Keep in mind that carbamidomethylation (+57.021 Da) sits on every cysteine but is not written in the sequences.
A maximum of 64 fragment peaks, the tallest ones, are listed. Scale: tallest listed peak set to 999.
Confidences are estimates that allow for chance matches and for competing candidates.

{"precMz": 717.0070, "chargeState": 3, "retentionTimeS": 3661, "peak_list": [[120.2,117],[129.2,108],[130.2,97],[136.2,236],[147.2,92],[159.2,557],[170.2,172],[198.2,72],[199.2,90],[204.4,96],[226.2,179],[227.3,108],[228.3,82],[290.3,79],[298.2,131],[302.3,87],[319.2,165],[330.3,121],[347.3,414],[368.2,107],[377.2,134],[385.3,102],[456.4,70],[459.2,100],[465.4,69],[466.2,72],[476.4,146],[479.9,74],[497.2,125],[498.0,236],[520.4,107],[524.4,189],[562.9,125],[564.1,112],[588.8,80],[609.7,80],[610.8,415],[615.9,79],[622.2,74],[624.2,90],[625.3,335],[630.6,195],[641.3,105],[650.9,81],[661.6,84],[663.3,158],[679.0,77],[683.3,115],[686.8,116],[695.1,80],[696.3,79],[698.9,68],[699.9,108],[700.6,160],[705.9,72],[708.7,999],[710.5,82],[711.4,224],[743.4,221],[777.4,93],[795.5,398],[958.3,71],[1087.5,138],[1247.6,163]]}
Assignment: TPVWNDDTQSYVLNFHGR, probability 0.90
PTMs: none | Formula: C96H137N27O30 | Theoretical neutral mass: 2148.0025 Da | Explained intensity: 25% | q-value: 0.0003 | Protein match: Tubby protein (Tub, P50586) | Taxon: Mus musculus | Precursor neutral mass: 2147.999 Da
Peaks accounted for: 743.4 = y6; 610.8 = y10(2+); 661.6 = y11(2+) +T; 479.9 = y12(3+) +D; 199.2 = b2 +TP; 298.2 = b3 +V; 465.4 = b8(2+); 466.2 = b4-H2O; 520.4 = b9-H2O(2+); 456.4 = a4; 711.4 = p-H2O(3+); 120.2 = immonium F; 136.2 = immonium Y; 159.2 = immonium W

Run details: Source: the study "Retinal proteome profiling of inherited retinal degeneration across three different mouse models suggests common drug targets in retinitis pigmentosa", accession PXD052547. This one is from Mus musculus. The study profiles the retinal proteome of three inherited retinal degeneration mouse models (rd10, RhoP23H/WT and Rpe65 knockout) against age- and sex-matched wild-type mice to find shared disease pathways and drug targets in retinitis pigmentosa. Cohorts were raised at two institutions and measured in three facilities with data-dependent or data-independent acquisition. The runs here are P23H heterozygous retinas from one data-dependent acquisition cohort. Sample conditions: material: retina; genotype: RhoP23H/WT heterozygous; health: retinitis pigmentosa model (autosomal dominant). Proteolysis: trypsin. Note that the data were acquired on Orbitrap Fusion Lumos with HCD fragmentation. The fragment scans are low resolution (about ±0.5 m/z).